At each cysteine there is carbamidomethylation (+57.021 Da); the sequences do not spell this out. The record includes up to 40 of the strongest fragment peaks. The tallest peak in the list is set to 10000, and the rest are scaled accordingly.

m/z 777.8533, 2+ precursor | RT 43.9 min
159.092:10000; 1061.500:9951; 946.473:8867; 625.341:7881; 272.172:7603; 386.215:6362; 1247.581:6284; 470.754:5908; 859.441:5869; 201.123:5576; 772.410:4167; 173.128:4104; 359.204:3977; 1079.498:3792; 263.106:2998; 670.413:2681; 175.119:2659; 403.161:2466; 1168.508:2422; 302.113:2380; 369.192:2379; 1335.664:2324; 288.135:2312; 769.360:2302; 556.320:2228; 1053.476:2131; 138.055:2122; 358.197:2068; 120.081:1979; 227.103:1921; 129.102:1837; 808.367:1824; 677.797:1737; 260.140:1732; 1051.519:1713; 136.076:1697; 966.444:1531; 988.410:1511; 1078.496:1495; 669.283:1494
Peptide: none found

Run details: Organism: Homo sapiens. Conditions of this sample: material: PBMC-derived macrophages; treatment: IFN-gamma; dose: 10 ng/mL; time: 48 h; medium: RPMI-1640 with 5% human serum and M-CSF. Proteins were subjected to digestion with trypsin. These are HCD spectra acquired on Orbitrap Exploris 480.